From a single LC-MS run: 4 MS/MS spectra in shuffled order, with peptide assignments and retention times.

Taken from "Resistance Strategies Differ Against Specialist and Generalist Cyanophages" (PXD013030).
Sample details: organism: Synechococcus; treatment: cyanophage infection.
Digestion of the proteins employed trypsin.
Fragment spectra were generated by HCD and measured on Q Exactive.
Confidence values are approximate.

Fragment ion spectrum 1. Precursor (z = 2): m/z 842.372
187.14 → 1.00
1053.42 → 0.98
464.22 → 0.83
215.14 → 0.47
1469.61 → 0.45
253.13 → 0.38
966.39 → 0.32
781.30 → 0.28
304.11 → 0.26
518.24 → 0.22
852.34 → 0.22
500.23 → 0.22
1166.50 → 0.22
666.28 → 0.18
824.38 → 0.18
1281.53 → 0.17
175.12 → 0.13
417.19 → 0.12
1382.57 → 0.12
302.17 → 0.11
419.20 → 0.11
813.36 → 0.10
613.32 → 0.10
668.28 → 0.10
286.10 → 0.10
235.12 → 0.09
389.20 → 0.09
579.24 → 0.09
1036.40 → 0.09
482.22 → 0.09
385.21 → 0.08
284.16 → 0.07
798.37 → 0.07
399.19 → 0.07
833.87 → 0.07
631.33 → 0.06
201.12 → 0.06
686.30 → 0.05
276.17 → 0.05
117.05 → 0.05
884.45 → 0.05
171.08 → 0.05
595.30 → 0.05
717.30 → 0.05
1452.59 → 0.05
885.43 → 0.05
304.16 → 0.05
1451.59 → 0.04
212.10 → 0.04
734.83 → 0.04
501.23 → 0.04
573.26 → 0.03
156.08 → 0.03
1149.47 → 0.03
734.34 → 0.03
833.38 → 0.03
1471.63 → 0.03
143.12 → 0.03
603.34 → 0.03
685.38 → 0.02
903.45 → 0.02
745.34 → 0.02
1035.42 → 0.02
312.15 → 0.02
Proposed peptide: TISTDISNADSDPNPH
Est. probability: 0.99
Fragment matches:
| m/z | ion |
|---|---|
| 156.08 | y1 |
| 187.14 | a2 |
| 201.12 | internal IS |
| 212.10 | internal PN |
| 215.14 | b2 |
| 235.12 | y2-H2O |
| 253.13 | y2 |
| 284.16 | b3-H2O |
| 286.10 | internal STD-H2O |
| 302.17 | b3 |
| 304.11 | internal STD |
| 385.21 | b4-H2O |
| 417.19 | internal ISTD |
| 464.22 | y4 |
| 500.23 | b5-H2O |
| 518.24 | b5 |
| 579.24 | y5 |
| 603.34 | a6 |
| 613.32 | b6-H2O |
| 631.33 | b6 |
| 666.28 | y6 |
| 781.30 | y7 |
| 852.34 | y8 |
| 885.43 | b9-H2O |
| 966.39 | y9 |
| 1035.42 | y10-H2O |
| 1036.40 | y10-NH3 |
| 1053.42 | y10 |
| 1149.47 | y11-NH3 |
| 1166.50 | y11 |
| 1281.53 | y12 |
| 1382.57 | y13 |
| 1451.59 | y14-H2O |
| 1452.59 | y14-NH3 |
| 1469.61 | y14 |
tR = 107.1 min

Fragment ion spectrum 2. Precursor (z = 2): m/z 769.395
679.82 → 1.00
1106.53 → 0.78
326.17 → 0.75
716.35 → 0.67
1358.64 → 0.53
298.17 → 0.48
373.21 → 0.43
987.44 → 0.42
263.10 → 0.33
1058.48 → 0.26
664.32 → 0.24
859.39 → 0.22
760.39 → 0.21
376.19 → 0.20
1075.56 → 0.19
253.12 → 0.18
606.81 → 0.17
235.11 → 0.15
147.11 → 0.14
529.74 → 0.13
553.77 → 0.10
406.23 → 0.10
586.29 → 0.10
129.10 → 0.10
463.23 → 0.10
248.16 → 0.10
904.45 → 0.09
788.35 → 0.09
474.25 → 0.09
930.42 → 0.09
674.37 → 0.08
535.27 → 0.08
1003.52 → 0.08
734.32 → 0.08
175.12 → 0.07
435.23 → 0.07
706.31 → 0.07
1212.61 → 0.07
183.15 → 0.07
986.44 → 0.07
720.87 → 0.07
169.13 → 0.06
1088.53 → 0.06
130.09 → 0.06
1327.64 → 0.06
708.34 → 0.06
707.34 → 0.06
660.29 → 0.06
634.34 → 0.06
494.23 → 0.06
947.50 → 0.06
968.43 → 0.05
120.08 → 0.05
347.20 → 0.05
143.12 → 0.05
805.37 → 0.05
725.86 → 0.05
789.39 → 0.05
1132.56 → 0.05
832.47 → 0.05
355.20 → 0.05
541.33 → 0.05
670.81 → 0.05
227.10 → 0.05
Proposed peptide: PIDHGADVVVESATK
Est. probability: 0.99
Fragment matches:
| m/z | ion |
|---|---|
| 129.10 | y1-H2O |
| 130.09 | y1-NH3 |
| 147.11 | y1 |
| 183.15 | a2 |
| 248.16 | y2 |
| 298.17 | a3 |
| 326.17 | b3 |
| 406.23 | y4 |
| 435.23 | a4 |
| 463.23 | b4 |
| 474.25 | y9++ |
| 535.27 | y5 |
| 606.81 | y12++ |
| 634.34 | y6 |
| 664.32 | y13++ |
| 706.31 | b7 |
| 720.87 | y14++ |
| 760.39 | parent-H2O++ |
| 805.37 | b8 |
| 832.47 | y8 |
| 904.45 | b9 |
| 947.50 | y9 |
| 1003.52 | b10 |
| 1075.56 | y11 |
| 1132.56 | b11 |
| 1212.61 | y12 |
| 1327.64 | y13 |
tR = 104.5 min

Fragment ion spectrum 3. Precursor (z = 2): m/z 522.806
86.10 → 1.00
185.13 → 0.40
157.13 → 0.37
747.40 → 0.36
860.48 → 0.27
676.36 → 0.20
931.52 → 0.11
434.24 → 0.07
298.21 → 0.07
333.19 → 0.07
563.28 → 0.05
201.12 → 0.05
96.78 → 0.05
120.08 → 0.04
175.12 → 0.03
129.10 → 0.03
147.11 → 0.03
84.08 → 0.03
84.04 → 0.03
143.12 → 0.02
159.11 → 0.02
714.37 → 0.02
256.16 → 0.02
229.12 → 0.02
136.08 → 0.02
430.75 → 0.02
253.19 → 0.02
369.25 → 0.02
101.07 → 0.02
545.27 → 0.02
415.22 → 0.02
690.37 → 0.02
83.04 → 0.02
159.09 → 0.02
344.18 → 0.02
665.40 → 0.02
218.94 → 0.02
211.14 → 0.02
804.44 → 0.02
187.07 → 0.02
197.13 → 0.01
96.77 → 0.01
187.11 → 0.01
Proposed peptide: LAIALETWK
Est. probability: 0.99
Fragment matches:
| m/z | ion |
|---|---|
| 84.04 | imm E-H2O |
| 84.08 | imm K-NH3 |
| 86.10 | imm L/I |
| 129.10 | y1-H2O |
| 147.11 | y1 |
| 157.13 | a2 |
| 159.09 | imm W |
| 185.13 | b2 |
| 256.16 | internal AIA |
| 298.21 | b3 |
| 333.19 | y2 |
| 344.18 | internal LET |
| 369.25 | b4 |
| 415.22 | internal ALET |
| 430.75 | y7++ |
| 434.24 | y3 |
| 545.27 | y4-H2O |
| 563.28 | y4 |
| 676.36 | y5 |
| 747.40 | y6 |
| 860.48 | y7 |
| 931.52 | y8 |
tR = 170.3 min

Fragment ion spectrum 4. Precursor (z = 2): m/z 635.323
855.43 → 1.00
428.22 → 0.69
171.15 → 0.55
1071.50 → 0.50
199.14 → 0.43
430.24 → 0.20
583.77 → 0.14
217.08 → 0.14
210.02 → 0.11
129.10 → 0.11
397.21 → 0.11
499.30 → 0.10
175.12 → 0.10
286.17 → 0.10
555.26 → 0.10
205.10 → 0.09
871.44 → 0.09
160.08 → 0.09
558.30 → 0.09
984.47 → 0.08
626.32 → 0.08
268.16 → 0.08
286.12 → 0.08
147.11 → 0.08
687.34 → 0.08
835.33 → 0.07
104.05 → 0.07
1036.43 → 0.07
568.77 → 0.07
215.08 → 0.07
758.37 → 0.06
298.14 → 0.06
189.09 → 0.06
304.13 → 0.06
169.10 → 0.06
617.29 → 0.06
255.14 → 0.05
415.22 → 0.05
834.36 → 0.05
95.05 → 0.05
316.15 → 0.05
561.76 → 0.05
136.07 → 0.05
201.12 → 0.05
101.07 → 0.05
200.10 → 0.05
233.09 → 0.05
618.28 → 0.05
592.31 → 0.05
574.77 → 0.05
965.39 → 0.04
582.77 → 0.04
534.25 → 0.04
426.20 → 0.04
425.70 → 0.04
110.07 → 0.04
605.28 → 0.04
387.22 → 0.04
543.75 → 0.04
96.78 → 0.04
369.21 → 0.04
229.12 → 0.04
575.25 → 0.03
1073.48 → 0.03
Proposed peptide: VVSEPAEQPASR
Est. probability: 0.99
Fragment matches:
| m/z | ion |
|---|---|
| 101.07 | imm Q |
| 169.10 | internal PA |
| 171.15 | a2 |
| 175.12 | y1 |
| 189.09 | internal SE-CO |
| 199.14 | b2 |
| 217.08 | internal SE |
| 268.16 | b3-H2O |
| 286.17 | b3 |
| 298.14 | internal EPA |
| 316.15 | internal VSE |
| 387.22 | a4 |
| 397.21 | b4-H2O |
| 415.22 | b4 |
| 426.20 | internal PAEQ |
| 428.22 | y8++ |
| 430.24 | y4 |
| 626.32 | parent-H2O++ |
| 687.34 | y6 |
| 758.37 | y7 |
| 855.43 | y8 |
| 984.47 | y9 |
| 1071.50 | y10 |
tR = 64.2 min